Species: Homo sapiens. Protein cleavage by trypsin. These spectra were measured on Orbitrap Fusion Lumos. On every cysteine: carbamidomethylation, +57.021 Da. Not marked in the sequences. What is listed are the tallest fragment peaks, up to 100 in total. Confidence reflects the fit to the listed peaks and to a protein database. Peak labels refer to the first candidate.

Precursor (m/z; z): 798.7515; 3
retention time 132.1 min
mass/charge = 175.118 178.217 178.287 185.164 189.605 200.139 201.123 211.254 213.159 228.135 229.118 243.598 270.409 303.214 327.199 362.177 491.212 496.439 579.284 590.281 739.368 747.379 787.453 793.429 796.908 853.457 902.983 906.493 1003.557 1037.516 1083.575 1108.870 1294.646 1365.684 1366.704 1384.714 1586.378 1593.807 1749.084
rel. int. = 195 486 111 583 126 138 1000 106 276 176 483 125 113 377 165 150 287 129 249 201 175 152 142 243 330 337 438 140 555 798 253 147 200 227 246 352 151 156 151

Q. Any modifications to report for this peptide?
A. No.

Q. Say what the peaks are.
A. 175.12 = y1 +R | 303.21 = y2 +K | 1037.52 = y8 | 1294.65 = y10 +EK | 1365.68 = y11 +A | 747.38 = y12²⁺ +Q | 796.91 = y13²⁺ +V | 853.46 = y14²⁺ +I | 902.98 = y15²⁺ +V | 1083.58 = y18²⁺ +FDV | 229.12 = b2 +DL | 491.21 = b4 +FD | 590.28 = b5 +V | 201.12 = a2 | 185.16 = internal VI-CO | 200.14 = internal VQ-CO | 213.16 = internal VI | 228.14 = internal VQ

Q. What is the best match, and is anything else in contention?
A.
1. DLFDVVIVQAEKPNFFNDKR	very high

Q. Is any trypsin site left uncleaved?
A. 1, located after K19.

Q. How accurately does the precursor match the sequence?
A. The expected m/z is 798.7533, making the error -2.2 ppm.

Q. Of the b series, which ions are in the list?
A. b2, b4 and b5.